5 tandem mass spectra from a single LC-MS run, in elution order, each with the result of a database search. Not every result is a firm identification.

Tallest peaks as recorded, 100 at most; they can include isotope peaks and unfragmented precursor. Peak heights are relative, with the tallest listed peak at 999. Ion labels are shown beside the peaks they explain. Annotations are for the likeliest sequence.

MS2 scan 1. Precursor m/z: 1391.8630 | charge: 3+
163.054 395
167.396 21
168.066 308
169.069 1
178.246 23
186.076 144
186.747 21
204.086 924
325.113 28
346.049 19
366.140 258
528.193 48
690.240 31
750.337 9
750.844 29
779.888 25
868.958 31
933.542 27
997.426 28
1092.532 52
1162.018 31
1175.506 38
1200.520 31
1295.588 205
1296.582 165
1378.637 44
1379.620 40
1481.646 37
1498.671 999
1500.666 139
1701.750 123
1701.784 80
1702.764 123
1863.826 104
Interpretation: no confident match

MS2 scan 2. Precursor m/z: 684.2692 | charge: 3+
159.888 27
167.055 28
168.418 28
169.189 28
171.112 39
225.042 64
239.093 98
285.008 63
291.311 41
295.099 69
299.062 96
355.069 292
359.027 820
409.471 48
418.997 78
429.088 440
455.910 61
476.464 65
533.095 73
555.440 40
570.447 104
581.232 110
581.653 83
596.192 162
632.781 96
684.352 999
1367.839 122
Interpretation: none found

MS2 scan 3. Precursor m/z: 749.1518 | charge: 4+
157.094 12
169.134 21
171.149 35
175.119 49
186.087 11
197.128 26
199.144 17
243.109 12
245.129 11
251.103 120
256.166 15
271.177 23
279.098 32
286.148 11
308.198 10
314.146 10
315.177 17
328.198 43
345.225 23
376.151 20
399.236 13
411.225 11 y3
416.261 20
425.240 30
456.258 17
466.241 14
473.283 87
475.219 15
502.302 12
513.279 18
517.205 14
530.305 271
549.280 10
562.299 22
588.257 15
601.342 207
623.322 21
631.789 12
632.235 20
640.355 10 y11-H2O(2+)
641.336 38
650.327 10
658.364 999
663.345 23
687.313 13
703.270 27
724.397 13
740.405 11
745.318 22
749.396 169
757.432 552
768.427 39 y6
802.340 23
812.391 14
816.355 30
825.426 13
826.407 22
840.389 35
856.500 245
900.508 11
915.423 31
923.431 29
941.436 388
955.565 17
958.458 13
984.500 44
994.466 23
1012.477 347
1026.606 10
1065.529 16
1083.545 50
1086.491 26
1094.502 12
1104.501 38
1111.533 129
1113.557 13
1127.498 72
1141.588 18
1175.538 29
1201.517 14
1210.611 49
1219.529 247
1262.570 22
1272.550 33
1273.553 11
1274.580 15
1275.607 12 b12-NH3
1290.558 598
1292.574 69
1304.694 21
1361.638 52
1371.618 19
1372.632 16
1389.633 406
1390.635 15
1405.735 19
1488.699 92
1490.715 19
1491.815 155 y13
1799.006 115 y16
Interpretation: VENTLEDVTPPPPLPPSQSVKPFLTYK, 0.60
Likely co-fragmented peptide: DYPVIDHTYDAVVVGAGGAGLR, charge 3, m/z 749.05; its peaks: 175.119 (y1) | 279.098 (b2) | 345.225 (y3) | 376.151 (b3) | 416.261 (y4) | 473.283 (y5) | 475.219 (b4) | 530.305 (y6) | 601.342 (y7) | 658.364 (y8) | 757.432 (y9) | 840.389 (b7) | 856.500 (y10) | 941.436 (b8) | 955.565 (y11) | 1026.606 (y12) | 1104.501 (b9) | 1219.529 (b10) | 1290.558 (b11) | 1304.694 (y14) | 1389.633 (b12) | 1405.735 (y15) | 1488.699 (b13)

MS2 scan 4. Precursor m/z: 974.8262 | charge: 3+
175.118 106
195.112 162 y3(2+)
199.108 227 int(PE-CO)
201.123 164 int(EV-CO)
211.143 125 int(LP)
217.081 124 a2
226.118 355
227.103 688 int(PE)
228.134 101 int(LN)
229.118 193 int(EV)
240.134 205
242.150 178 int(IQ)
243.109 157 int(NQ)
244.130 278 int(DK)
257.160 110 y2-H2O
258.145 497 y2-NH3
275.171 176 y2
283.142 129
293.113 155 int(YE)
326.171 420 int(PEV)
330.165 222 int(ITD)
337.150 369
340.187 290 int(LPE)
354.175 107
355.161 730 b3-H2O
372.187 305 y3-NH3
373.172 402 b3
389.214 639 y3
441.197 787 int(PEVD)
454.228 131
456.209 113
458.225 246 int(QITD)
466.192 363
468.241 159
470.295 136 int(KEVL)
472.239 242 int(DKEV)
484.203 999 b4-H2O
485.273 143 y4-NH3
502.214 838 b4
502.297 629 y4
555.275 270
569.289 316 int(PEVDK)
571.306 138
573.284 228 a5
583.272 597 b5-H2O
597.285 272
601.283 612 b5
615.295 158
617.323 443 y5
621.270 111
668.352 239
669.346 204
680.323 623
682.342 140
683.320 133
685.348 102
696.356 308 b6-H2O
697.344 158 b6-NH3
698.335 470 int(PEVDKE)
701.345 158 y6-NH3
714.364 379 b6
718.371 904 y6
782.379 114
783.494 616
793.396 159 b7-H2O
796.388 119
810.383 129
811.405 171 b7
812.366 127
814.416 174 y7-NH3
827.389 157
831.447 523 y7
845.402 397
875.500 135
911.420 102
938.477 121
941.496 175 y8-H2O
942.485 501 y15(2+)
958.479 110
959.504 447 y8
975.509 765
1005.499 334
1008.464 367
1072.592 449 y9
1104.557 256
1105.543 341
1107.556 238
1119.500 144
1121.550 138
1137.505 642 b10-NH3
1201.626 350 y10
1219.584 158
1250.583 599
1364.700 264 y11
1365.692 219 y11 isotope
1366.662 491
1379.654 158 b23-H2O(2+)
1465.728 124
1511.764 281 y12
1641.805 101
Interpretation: EDKEVLPEVDKEFYEIQITDLNQK, 0.99
Precursor mass error: +0.7 ppm; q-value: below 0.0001

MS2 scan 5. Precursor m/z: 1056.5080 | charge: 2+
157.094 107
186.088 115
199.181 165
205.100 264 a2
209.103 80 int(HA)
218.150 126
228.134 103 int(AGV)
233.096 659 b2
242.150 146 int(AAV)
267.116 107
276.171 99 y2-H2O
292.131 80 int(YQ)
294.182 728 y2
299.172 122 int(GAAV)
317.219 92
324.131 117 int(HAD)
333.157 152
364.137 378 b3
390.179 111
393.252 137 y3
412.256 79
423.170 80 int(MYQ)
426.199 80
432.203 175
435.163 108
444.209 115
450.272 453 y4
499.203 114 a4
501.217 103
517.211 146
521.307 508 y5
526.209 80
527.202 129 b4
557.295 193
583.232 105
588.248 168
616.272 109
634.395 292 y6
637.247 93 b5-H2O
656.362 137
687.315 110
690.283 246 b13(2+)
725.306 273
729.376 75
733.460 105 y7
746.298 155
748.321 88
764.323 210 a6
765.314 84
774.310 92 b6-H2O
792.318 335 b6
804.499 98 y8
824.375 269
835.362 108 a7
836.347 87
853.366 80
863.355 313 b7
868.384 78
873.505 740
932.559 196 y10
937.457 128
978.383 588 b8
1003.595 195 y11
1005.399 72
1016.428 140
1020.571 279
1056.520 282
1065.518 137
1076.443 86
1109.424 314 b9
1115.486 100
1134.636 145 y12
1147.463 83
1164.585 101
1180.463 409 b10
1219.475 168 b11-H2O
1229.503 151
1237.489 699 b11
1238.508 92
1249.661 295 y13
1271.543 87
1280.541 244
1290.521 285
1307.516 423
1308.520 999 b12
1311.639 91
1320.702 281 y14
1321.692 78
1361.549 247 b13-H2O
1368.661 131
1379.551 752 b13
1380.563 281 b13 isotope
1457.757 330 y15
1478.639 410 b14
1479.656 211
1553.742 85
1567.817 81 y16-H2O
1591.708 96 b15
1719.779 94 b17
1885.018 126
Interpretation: TMMYQHADMAGAAVIAGVFK, 0.99
Precursor mass error: +0.6 ppm; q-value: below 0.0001
Likely co-fragmented peptide: IIQGFGQGC(cam)MFPSTSALVAK, charge 2, m/z 1056.54; its peaks: 218.150 (y2) | 317.219 (y3) | 412.256 (b4) | 873.505 (y9) | 1020.571 (y10) | 1311.639 (y12) | 1368.661 (y13) | 1553.742 (y15)

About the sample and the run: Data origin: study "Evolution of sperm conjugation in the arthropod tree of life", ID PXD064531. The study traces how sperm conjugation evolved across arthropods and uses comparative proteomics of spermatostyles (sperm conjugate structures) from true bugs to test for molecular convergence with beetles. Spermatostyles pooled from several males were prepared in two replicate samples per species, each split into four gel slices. The sample: organism: Cuerna striata; material: spermatostyles (pooled from several males); extract: SDS-PAGE gel slice, in-gel tryptic digest; fraction: gel slice 3. Protease used: trypsin. The instrument used was Orbitrap Fusion Lumos.